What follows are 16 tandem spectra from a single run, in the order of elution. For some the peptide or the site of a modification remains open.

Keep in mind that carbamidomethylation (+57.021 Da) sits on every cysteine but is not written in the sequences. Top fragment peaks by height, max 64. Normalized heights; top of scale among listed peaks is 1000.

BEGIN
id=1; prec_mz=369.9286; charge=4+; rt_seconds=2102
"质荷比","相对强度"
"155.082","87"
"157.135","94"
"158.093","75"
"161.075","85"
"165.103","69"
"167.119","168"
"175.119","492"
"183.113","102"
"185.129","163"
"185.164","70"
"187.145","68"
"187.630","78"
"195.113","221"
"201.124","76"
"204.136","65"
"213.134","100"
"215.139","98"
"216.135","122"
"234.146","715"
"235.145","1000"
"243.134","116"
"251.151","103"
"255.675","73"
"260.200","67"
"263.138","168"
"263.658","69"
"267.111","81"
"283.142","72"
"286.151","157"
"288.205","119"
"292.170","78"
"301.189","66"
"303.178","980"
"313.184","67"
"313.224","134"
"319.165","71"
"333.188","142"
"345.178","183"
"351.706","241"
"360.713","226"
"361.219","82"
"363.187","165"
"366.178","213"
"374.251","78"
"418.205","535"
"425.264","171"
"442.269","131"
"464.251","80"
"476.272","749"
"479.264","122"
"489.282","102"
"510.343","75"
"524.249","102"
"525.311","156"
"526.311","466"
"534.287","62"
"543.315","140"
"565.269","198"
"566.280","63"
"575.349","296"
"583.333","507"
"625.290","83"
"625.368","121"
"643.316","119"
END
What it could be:
- GMYEHELQDARK | 0.60
Observed mass: 1475.685 Da
Annotated peaks:
y3: 374.251
y3++: 187.630
y4: 489.282
a2: 161.075
Probable co-eluting peptide: KAIETFDQR [z=3] - y1 175.119, y2 303.178, b3 313.224, y3 418.205, b4 442.269, b5 543.315, y4 565.269

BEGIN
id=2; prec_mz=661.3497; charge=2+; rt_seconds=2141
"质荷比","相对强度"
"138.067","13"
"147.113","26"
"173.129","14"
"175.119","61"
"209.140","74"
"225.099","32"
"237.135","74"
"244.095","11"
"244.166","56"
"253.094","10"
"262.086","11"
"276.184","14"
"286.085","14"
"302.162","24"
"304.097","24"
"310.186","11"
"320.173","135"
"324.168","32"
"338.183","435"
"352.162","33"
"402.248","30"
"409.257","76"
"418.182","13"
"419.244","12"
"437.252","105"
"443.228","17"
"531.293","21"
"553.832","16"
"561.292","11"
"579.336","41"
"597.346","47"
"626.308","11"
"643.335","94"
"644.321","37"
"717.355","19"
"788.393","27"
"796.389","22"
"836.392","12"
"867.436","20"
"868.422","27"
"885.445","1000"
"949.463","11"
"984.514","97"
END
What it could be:
- LSHVPAGEEGAVR | 0.99
Modified residues: none; Explained intensity: 81%; Observed mass: 1320.685 Da
Annotated peaks:
y1: 175.119
y4: 402.248
y5: 531.293
y7: 717.355
y8: 788.393
y9: 885.445
y9++: 443.228
y10: 984.514
y11++: 561.292
b3: 338.183
b4: 437.252
y9-H2O: 867.436
y9-NH3: 868.422
b3-H2O: 320.173
b4-H2O: 419.244
a2: 173.129
a3: 310.186
a4: 409.257
internal HV-CO: 209.140
internal SH: 225.099
internal HV: 237.135
internal SHV: 324.168

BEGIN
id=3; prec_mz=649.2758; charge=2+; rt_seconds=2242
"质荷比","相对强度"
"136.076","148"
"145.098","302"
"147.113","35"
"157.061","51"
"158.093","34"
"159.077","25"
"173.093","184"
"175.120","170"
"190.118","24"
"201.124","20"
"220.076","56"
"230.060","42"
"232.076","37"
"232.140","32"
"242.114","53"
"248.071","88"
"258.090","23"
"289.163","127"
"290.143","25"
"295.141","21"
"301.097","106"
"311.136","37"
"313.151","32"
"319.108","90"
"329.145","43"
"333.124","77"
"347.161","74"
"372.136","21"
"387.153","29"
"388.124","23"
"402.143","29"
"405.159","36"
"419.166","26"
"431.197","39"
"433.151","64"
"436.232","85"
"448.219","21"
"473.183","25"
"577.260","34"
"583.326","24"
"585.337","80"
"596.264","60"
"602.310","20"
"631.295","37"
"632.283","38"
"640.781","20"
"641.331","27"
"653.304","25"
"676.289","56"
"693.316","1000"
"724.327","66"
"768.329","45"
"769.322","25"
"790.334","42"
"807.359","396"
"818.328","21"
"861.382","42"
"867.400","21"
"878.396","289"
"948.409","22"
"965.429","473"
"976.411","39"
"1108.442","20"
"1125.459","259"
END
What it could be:
- TACSANPCFGGR | 0.99
Modified residues: only the fixed ones; Explained intensity: 78%; Protein: TSP C-terminal domain-containing protein (A0A8R2R0G2); Species: Bombyx mori; Observed mass: 1296.537 Da
Annotated peaks:
y1: 175.120
y2: 232.140
y3: 289.163
y4: 436.232
y5: 596.264
y6: 693.316
y6++: 347.161
y7: 807.359
y8: 878.396
y9: 965.429
y10: 1125.459
b2: 173.093
b3: 333.124
y1-NH3: 158.093
y6-NH3: 676.289
y7-NH3: 790.334
y9-NH3: 948.409
y10-NH3: 1108.442
b4-H2O: 402.143
b5-H2O: 473.183
a2: 145.098
internal SA: 159.077
internal CS-CO: 220.076
internal CS-H2O: 230.060
internal AC: 232.076
internal CS: 248.071
internal PC: 258.090
internal ACS-H2O: 301.097
internal ACS: 319.108
internal NPC: 372.136
internal PCF: 405.159
internal CSAN: 433.151

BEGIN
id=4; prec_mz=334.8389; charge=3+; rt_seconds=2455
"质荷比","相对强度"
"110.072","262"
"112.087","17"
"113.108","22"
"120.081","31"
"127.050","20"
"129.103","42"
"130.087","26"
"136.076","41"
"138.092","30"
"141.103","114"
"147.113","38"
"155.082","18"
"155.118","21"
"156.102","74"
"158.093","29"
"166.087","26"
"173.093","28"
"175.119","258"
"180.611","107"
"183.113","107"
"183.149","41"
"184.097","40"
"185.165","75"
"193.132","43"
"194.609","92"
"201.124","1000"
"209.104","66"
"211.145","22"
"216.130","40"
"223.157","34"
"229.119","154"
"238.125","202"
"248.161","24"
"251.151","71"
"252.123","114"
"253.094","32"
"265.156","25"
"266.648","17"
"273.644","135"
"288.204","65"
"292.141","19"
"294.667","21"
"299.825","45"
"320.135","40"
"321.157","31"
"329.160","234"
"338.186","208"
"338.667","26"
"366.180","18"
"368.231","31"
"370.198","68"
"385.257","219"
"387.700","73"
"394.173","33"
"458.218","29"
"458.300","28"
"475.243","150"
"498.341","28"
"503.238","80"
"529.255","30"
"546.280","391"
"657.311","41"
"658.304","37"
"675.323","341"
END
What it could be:
- DLVEAHYR | 0.99
Modified residues: none; Explained intensity: 63%; Observed mass: 1001.495 Da
Annotated peaks:
y1: 175.119
y2: 338.186
y3: 475.243
y3++: 238.125
y4: 546.280
y4++: 273.644
y5: 675.323
y6++: 387.700
b2: 229.119
y1-NH3: 158.093
y2-NH3: 321.157
y3-NH3: 458.218
y4-NH3: 529.255
y5-H2O: 657.311
a2: 201.124
parent-NH3+++: 329.160
internal AH: 209.104
imm. H: 110.072
imm. R-NH3: 112.087
imm. Y: 136.076

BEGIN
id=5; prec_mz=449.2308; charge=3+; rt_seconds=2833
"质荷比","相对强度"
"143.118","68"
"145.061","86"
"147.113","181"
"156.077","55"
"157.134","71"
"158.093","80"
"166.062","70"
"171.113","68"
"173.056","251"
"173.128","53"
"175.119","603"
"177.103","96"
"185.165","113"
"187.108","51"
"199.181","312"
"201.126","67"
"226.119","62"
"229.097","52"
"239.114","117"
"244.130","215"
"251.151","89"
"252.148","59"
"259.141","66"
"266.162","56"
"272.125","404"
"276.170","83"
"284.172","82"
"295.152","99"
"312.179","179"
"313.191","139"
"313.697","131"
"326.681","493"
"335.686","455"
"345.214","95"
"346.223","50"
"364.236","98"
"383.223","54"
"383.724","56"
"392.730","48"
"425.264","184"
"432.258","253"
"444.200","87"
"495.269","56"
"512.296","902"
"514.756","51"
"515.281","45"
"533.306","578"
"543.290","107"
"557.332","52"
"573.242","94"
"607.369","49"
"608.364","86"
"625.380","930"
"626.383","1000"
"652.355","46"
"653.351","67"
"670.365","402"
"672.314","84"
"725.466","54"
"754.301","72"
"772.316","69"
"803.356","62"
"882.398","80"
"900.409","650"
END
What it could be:
- LGFKPMVECHK | 0.90
Modified residues: only the fixed ones; Explained intensity: 14%; Protein: Uncharacterized protein (A0A8R2AJ32); Species: Bombyx mori; Observed mass: 1344.671 Da
Annotated peaks:
y1: 147.113
y2: 284.172
y3: 444.200
y4: 573.242
y5: 672.314
y6: 803.356
y7: 900.409
y8++: 514.756
b2: 171.113
y2-H2O: 266.162
y7-H2O: 882.398
a2: 143.118

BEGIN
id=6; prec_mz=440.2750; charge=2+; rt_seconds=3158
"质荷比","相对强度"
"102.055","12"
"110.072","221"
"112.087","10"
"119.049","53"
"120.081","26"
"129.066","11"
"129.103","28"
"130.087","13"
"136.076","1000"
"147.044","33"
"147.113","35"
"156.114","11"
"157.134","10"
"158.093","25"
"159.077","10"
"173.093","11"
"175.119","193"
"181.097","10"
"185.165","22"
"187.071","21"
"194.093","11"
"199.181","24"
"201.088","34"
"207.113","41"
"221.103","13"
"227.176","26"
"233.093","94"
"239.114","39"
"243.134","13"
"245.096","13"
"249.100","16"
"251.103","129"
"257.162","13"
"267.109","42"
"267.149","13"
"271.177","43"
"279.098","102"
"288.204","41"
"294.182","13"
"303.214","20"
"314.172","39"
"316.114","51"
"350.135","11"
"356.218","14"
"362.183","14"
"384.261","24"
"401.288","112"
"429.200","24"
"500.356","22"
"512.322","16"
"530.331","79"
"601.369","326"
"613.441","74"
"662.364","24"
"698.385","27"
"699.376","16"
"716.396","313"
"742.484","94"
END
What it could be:
- HELLLVR | 0.98
Modified residues: none; Explained intensity: 21%; Observed mass: 878.535 Da
Annotated peaks:
y1: 175.119
y4: 500.356
y5: 613.441
y6: 742.484
b2: 267.109
y1-NH3: 158.093
y2-NH3: 257.162
b2-H2O: 249.100
b3-H2O: 362.183
a2: 239.114
imm. E: 102.055
imm. H: 110.072
imm. R-NH3: 112.087
Probable co-eluting peptide: YDAELIR [z=2] - b2 279.098, y2 288.204, b3 350.135, y3 401.288, y4 530.331, y5 601.369, y6 716.396

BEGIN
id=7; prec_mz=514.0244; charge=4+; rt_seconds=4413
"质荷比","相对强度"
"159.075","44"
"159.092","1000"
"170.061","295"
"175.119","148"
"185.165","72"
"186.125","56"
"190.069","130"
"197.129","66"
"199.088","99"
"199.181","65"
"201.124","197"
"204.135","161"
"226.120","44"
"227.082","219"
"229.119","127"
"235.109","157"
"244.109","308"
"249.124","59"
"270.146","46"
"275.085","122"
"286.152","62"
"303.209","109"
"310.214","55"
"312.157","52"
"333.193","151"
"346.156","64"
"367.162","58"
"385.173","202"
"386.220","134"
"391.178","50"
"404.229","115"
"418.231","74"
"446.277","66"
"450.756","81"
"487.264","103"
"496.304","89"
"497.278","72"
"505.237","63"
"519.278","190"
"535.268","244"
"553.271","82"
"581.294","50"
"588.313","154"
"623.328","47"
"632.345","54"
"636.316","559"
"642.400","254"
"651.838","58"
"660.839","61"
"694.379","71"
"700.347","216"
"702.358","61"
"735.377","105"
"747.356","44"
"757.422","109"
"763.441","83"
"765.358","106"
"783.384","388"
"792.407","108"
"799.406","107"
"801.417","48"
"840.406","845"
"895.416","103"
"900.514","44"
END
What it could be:
- ERPLPLGHEFSGTITDVGK | 0.90
Modified residues: none; Explained intensity: 11%; Protein: Zinc-containing alcohol dehydrogenase (732960, Q1HPY0); Species: Bombyx mori; Observed mass: 2052.068 Da
Annotated peaks:
y2: 204.135
y4: 418.231
y5: 519.278
b2: 286.152
b7: 763.441
b8: 900.514
b8++: 450.756
b12++: 660.839
y2-H2O: 186.125
b11-H2O++: 623.328
b12-H2O++: 651.838
b13-H2O++: 702.358
Probable co-eluting peptide: WGFTMTQR [z=2] - y1 175.119, b2 244.109, b3 391.178, y3 404.229, y4 535.268, y5 636.316, y6 783.384, y7 840.406

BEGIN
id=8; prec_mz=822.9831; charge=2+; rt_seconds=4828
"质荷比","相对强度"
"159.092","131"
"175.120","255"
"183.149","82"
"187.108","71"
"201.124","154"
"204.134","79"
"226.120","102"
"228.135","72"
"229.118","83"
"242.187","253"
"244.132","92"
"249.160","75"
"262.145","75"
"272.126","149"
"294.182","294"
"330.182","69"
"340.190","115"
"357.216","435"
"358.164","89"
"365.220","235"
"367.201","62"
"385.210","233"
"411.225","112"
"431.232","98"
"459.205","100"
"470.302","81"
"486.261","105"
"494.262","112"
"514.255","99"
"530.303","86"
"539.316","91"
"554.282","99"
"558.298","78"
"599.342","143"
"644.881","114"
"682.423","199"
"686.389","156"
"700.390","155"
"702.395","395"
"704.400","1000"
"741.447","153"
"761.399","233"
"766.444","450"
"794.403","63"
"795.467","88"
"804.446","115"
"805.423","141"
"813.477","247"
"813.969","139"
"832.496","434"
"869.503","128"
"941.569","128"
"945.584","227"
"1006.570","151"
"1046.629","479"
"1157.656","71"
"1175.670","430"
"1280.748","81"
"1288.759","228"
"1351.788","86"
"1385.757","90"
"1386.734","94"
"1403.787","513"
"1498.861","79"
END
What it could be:
- IKDLETLKPLEAFK | 0.99
Modified residues: none; Explained intensity: 69%; Observed mass: 1643.952 Da
Annotated peaks:
y2: 294.182
y3: 365.220
y4: 494.262
y6: 704.400
y7: 832.496
y8: 945.584
y9: 1046.629
y10: 1175.670
y11: 1288.759
y11++: 644.881
y12: 1403.787
y12++: 702.395
y13++: 766.444
b2: 242.187
b3: 357.216
b4: 470.302
b5: 599.342
b6: 700.390
b7: 813.477
b8: 941.569
b11: 1280.748
b12: 1351.788
b13: 1498.861
y6-H2O: 686.389
y10-H2O: 1157.656
b3-NH3: 340.190
b7-H2O: 795.467
internal DL-CO: 201.124
internal DL: 229.118
internal KD: 244.132
internal DLE: 358.164
internal PLEA: 411.225
internal KDLE: 486.261
internal PLEAF: 558.298

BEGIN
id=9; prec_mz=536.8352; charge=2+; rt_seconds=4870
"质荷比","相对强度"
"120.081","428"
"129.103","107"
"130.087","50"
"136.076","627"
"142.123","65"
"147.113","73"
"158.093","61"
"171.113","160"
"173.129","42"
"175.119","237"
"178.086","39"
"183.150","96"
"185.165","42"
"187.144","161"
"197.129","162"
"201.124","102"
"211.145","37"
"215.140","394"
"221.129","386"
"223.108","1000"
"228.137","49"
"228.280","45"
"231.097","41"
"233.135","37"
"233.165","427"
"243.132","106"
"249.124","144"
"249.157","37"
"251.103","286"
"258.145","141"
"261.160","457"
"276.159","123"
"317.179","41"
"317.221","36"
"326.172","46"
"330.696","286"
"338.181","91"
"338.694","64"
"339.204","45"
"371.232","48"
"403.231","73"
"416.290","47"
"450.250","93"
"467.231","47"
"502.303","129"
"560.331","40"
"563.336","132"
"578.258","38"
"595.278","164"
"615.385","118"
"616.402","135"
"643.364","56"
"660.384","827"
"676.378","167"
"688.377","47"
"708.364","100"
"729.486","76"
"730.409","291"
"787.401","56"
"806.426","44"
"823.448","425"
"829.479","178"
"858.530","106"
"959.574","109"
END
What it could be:
- ITEISLVAVK | 0.90
Modified residues: none; Explained intensity: 15%; Protein: Exonuclease domain-containing protein (101740678, A0A8R2AMS4); Species: Bombyx mori; Observed mass: 1071.656 Da
Annotated peaks:
y1: 147.113
y3: 317.221
y4: 416.290
y6: 616.402
y7: 729.486
y8: 858.530
y9: 959.574
b2: 215.140
y1-H2O: 129.103
y1-NH3: 130.087
b2-H2O: 197.129
b3-H2O: 326.172
a2: 187.144
Probable co-eluting peptide: EIVDLVLDR [z=2] - y1 175.119, b2 243.132, y3 403.231, y4 502.303, y5 615.385, y6 730.409, y7 829.479

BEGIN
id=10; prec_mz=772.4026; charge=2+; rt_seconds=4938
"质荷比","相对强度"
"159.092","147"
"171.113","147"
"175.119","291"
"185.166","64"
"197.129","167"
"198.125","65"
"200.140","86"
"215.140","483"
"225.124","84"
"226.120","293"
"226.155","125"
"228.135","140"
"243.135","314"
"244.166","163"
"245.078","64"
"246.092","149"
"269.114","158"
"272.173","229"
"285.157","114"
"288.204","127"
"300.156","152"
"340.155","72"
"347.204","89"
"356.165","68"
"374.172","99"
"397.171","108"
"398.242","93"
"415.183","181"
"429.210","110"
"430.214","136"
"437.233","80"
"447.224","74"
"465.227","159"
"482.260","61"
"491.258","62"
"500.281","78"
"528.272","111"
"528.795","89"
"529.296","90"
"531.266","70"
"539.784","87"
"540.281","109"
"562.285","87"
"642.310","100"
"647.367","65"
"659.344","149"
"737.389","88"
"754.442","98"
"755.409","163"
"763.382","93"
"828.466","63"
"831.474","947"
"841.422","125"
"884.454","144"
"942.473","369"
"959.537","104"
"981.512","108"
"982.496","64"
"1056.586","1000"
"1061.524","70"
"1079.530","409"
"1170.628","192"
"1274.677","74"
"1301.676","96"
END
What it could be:
- EIMNPQPSYLVPR | 0.99
Modified residues: none; Explained intensity: 47%; Observed mass: 1542.791 Da
Annotated peaks:
y1: 175.119
y2: 272.173
y7: 831.474
y8: 959.537
y9: 1056.586
y9++: 528.795
y10: 1170.628
y11: 1301.676
b2: 243.135
b3: 374.172
b2-H2O: 225.124
b3-H2O: 356.165
a2: 215.140
internal VP: 197.129
internal PQ-CO: 198.125
internal PQ: 226.120
internal MN: 246.092
y9++ M+1: 529.296

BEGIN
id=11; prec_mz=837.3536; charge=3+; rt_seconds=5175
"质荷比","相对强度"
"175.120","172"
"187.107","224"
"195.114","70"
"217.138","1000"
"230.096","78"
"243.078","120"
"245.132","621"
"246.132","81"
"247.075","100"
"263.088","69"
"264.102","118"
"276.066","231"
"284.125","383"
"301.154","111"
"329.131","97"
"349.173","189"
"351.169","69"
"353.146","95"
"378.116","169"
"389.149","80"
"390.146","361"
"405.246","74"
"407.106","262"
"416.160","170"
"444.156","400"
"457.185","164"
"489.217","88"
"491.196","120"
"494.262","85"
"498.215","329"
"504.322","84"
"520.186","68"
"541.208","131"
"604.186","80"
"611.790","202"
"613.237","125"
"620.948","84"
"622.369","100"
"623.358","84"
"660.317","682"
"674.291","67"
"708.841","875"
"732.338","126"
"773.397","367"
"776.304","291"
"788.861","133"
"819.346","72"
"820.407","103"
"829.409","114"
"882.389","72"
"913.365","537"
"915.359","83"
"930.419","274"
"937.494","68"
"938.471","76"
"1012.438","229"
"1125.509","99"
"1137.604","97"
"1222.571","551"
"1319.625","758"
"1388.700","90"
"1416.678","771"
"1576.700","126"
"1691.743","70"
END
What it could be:
- LMMDCPADCPPPLVHYDCYR | 0.99
Modified residues: only the fixed ones; Explained intensity: 75%; Protein: Hemocytin (P98092); Species: Bombyx mori; Observed mass: 2509.039 Da
Annotated peaks:
y1: 175.120
y3: 498.215
y4: 613.237
y5: 776.304
y6: 913.365
y6++: 457.185
y7: 1012.438
y8: 1125.509
y9: 1222.571
y9++: 611.790
y10: 1319.625
y10++: 660.317
y11: 1416.678
y11++: 708.841
y12: 1576.700
y12++: 788.861
y13: 1691.743
y15++: 930.419
b2: 245.132
b4: 491.196
a2: 217.138
internal PP: 195.114
internal MD: 247.075
internal MM: 263.088
internal DC: 276.066
internal PAD: 284.125
internal CPA: 329.131
internal MMD: 378.116
internal MDC: 407.106
internal HYD: 416.160
internal DCPA: 444.156
internal PPPLV: 504.322
internal PADCP: 541.208

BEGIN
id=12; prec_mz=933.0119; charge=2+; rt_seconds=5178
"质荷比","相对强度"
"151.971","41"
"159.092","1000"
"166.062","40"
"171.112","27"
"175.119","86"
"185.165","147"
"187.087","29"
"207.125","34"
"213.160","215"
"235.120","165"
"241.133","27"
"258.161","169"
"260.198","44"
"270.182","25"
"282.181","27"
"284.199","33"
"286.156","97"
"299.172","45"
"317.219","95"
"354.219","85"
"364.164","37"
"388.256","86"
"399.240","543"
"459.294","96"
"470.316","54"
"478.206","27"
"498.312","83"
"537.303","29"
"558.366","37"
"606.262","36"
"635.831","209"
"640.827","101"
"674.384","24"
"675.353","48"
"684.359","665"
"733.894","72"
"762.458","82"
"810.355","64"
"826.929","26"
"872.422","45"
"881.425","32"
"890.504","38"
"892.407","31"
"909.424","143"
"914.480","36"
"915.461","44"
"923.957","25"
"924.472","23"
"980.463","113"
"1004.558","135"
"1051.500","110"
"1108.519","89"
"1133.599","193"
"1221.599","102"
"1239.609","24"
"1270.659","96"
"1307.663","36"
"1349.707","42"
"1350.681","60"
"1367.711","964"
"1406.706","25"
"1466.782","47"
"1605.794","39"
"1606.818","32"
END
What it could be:
- LVWVPHENQGFVAAGIK | 0.99
Modified residues: none; Explained intensity: 79%; Observed mass: 1864.009 Da
Annotated peaks:
y2: 260.198
y3: 317.219
y4: 388.256
y5: 459.294
y6: 558.366
y8: 762.458
y9: 890.504
y10: 1004.558
y11: 1133.599
y12: 1270.659
y12++: 635.831
y13: 1367.711
y13++: 684.359
y14: 1466.782
y14++: 733.894
y15++: 826.929
b2: 213.160
b3: 399.240
b4: 498.312
b11: 1307.663
y13-H2O: 1349.707
y13-NH3: 1350.681
y13-H2O++: 675.353
a2: 185.165
a4: 470.316
internal VA: 171.112
internal PH-CO: 207.125
internal PH: 235.120
internal VW-CO: 258.161
internal VW: 286.156
internal VAAG: 299.172
internal PHE: 364.164
internal PHEN: 478.206
internal PHENQ: 606.262
imm. W: 159.092

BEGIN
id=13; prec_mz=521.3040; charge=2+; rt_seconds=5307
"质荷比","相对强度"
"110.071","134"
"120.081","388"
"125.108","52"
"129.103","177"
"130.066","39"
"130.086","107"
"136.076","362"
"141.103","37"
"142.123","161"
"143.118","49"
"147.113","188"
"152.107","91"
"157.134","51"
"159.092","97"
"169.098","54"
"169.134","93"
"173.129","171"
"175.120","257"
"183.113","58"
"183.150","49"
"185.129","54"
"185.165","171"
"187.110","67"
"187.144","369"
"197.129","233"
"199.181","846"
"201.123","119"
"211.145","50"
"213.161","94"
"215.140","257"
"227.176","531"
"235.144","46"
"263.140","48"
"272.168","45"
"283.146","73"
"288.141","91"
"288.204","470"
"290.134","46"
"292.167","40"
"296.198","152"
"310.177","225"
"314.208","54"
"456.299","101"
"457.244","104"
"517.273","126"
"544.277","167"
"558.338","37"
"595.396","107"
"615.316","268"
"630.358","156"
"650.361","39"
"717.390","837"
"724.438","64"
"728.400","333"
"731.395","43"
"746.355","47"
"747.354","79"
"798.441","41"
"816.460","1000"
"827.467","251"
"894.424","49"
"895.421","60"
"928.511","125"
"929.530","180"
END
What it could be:
- LTVLASFYK | 0.99
Modified residues: none; Explained intensity: 35%; Protein: ATP-binding cassette sub-family D member 3 (A0A8R2R2F6); Species: Bombyx mori; Observed mass: 1040.593 Da
Annotated peaks:
y1: 147.113
y2: 310.177
y3: 457.244
y4: 544.277
y5: 615.316
y6: 728.400
y7: 827.467
y8: 928.511
b2: 215.140
b3: 314.208
y1-H2O: 129.103
y1-NH3: 130.086
y2-H2O: 292.167
b2-H2O: 197.129
b3-H2O: 296.198
a2: 187.144
imm. F: 120.081
imm. Y: 136.076

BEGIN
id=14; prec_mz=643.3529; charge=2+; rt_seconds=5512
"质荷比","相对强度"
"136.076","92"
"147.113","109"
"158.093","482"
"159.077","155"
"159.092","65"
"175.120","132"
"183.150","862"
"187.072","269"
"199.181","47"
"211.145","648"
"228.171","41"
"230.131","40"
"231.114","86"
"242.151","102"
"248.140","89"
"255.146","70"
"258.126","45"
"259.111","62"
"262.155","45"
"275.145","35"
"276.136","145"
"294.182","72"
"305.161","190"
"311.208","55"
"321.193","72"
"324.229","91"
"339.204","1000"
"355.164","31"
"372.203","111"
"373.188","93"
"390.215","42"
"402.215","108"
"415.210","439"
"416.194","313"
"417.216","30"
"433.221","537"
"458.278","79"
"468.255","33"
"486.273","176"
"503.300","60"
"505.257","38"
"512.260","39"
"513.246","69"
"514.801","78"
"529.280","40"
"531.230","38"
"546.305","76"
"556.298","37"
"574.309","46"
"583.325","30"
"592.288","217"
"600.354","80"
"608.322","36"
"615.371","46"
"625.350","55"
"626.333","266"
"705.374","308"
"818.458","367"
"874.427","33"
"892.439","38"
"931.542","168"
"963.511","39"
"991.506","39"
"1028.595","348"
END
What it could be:
- DAAPLLLSCAVR | 0.99
Modified residues: only the fixed ones; Explained intensity: 28%; Observed mass: 1284.691 Da
Annotated peaks:
y1: 175.120
y4: 505.257
y5: 592.288
y6: 705.374
y7: 818.458
y8: 931.542
y9: 1028.595
y9++: 514.801
b2: 187.072
b4: 355.164
y1-NH3: 158.093
a2: 159.077
internal PLL: 324.229

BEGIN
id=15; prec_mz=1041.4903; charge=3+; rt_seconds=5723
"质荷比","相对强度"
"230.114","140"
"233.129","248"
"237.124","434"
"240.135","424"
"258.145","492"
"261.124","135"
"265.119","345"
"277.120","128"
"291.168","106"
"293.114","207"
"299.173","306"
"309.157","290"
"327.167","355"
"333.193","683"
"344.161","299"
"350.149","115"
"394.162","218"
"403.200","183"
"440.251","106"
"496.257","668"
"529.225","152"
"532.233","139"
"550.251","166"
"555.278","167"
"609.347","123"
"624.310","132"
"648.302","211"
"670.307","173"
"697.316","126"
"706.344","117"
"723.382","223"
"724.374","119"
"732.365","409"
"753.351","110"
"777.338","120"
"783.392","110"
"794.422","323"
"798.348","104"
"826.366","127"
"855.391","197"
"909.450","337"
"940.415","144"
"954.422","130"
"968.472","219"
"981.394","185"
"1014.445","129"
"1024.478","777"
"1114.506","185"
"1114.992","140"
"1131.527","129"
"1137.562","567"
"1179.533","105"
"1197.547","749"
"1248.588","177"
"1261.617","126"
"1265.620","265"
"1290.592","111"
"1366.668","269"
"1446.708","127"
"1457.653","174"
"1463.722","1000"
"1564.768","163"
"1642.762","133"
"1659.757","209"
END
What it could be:
- GVTYEFEQKDPYTTPTQLDDANIYWK | 0.99
Modified residues: none; Explained intensity: 78%; Protein: N-acyl-aliphatic-L-amino acid amidohydrolase (101745900, A0A8R2C5Q7); Species: Bombyx mori; Observed mass: 3121.449 Da
Annotated peaks:
y2: 333.193
y3: 496.257
y4: 609.347
y5: 723.382
y6: 794.422
y7: 909.450
y8: 1024.478
y9: 1137.562
y10: 1265.620
y11: 1366.668
y12: 1463.722
y12++: 732.365
y13: 1564.768
b3: 258.145
b5: 550.251
b6: 697.316
b7: 826.366
b8: 954.422
b10: 1197.547
b12: 1457.653
b14: 1659.757
y10-NH3: 1248.588
y10-H2O++: 624.310
b3-H2O: 240.135
b4-H2O: 403.200
b10-H2O: 1179.533
internal TQ: 230.114
internal PY-CO: 233.129
internal TY-CO: 237.124
internal PY: 261.124
internal TY: 265.119
internal EF: 277.120
internal YE: 293.114
internal ANI: 299.173
internal PTQ-H2O: 309.157
internal PTQ: 327.167
internal YW: 350.149
internal TYE: 394.162
internal PTQL: 440.251
internal PTQLD: 555.278
internal PTQLDD: 670.307

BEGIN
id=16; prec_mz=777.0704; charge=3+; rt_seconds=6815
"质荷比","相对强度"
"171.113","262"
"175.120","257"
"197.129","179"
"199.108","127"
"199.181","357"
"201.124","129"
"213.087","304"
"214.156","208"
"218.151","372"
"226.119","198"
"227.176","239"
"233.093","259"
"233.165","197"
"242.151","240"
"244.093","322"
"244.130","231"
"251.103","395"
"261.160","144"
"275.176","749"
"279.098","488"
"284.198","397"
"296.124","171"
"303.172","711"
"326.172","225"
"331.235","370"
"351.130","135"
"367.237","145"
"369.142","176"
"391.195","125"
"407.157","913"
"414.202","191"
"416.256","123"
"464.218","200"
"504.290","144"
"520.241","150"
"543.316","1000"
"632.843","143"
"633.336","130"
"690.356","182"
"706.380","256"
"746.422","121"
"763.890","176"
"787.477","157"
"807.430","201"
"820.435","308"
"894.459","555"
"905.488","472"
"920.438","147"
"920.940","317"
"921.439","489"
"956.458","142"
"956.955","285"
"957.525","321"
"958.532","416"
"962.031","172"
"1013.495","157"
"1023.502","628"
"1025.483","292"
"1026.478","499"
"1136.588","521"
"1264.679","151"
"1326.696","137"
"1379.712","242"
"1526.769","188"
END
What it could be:
- YDQLGILFDKLESTYPDLAK | 0.99
Modified residues: none; Explained intensity: 60%; Observed mass: 2328.189 Da
Annotated peaks:
y2: 218.151
y3: 331.235
y5: 543.316
y6: 706.380
y7: 807.430
y8: 894.459
y9: 1023.502
y10: 1136.588
y11: 1264.679
y11++: 632.843
y12: 1379.712
y13: 1526.769
y13++: 763.890
y14++: 820.435
y16++: 905.488
y17++: 962.031
b2: 279.098
b3: 407.157
b4: 520.241
y2-NH3: 201.124
a2: 251.103
internal LG: 171.113
internal IL-CO: 199.181
internal PD: 213.087
internal QL-CO: 214.156
internal IL: 227.176
internal LF-CO: 233.165
internal QL: 242.151
internal DQ: 244.093
internal DK: 244.130
internal LF: 261.160
internal LGI: 284.198
internal PDL: 326.172
internal DQLG: 414.202

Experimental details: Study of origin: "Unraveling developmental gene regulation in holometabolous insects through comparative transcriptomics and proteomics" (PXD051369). The sample analysed here came from Bombyx mori. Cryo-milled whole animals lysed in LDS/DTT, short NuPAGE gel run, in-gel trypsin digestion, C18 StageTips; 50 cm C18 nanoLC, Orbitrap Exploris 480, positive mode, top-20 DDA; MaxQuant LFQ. Sample conditions: material: whole animal; time: pupa, day 3 post-pupation; stage: pupa. Proteolysis was carried out with trypsin. Recorded with HCD fragmentation (instrument: Orbitrap Exploris 480).